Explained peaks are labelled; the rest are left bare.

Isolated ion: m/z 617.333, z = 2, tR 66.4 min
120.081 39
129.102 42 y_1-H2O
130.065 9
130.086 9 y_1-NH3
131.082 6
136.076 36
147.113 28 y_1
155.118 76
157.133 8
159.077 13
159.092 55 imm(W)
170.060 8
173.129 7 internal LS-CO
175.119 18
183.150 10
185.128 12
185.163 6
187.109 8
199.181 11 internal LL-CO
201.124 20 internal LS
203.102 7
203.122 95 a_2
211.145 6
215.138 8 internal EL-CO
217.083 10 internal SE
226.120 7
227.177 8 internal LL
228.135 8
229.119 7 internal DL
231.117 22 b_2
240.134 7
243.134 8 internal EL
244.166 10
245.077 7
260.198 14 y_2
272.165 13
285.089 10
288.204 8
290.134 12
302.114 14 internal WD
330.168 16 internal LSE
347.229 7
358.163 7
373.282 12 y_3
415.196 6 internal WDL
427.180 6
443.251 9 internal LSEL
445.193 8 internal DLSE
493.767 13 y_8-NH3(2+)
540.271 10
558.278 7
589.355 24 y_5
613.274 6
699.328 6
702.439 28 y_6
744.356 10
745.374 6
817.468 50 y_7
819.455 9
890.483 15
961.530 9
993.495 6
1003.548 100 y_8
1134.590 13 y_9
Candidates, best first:
- VMWDLSELLK - firm, 99%
Formula: C57H92N12O16S
Calculated monoisotopic mass: 1232.6475 Da
Matched intensity: 59%
Backbone bonds with an ion: 8 of 9

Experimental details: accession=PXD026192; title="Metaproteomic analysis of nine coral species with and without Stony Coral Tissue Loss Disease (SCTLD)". Conditions of this sample: organism: Pseudodiploria clivosa; material: coral nubbin (tissue with skeleton). The peptides result from digestion with trypsin. Data were collected on Orbitrap Fusion Lumos.